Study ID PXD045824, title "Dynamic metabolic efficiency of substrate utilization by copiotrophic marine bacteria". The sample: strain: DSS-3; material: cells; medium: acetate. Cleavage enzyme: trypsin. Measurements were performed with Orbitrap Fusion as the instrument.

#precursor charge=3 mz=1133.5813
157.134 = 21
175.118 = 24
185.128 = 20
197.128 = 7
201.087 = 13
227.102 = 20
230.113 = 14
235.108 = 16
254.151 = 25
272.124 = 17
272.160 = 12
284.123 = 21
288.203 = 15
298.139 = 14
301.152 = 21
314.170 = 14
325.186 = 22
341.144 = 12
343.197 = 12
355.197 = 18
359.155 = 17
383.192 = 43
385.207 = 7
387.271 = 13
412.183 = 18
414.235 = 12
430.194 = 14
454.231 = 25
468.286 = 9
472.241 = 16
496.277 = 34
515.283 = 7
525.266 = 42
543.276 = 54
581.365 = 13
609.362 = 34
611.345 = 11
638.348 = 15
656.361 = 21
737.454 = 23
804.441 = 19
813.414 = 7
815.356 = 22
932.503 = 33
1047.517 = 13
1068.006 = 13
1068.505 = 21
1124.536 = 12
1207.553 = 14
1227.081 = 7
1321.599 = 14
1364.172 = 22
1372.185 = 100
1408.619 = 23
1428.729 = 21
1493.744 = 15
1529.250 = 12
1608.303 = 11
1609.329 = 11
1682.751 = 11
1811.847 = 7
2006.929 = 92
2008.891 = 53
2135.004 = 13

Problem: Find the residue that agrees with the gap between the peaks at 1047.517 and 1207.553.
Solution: Gap: 160.036 | Match: cysteine (C) with carbamidomethylation | Residue mass: 160.031

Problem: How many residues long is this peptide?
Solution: Residue count: 31.

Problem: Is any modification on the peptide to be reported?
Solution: Yes, it is modified: carbamidomethylation on C18, carbamidomethylation on C22 and carbamidomethylation on C26.

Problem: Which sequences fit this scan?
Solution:
  ALSAAELPEGVILKPVEC(cam)LSNC(cam)DQGC(cam)SIVLR | high

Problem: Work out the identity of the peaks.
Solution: 1372.185 y24 2+; 543.276 b6; 383.192 internal PEGV; 525.266 b6-H2O; 609.362 internal PEGVIL; 496.277 internal PEGVI; 932.503 y8; 254.151 b3-H2O; 175.118 y1; 1408.619 y12; 325.186 b4-H2O; 1428.729 y25 2+; 157.134 a2; 1068.505 y18 2+ isotope; 656.361 b7; 284.123 internal PEG; 227.102 internal PE; 185.128 b2; 804.441 y7; 359.155 internal SAAE; 272.124 internal AAE; 638.348 b7-H2O; 288.203 y2; 1321.599 y11; 314.170 internal AEL; 1207.553 y10; 230.113 internal SAA; 2135.004 y18; 1047.517 y9; 201.087 internal AE; 387.271 y3; 1068.006 y18 2+; 272.160 b3; 414.235 b5; 343.197 b4; 385.207 internal AAEL; 515.283 a6; 197.128 internal PV

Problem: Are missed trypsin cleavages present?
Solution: No missed sites.

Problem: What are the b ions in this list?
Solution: b2, b3, b4, b5, b6 and b7.

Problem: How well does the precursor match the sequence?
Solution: The theoretical m/z is 1133.5754, which gives an error of +5.2 ppm.

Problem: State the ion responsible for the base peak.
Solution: The ion at m/z 1372.185 is y24 2+, corresponding to the last 24 residues (PEGVILKPVECLSNCDQGCSIVLR), charge 2+.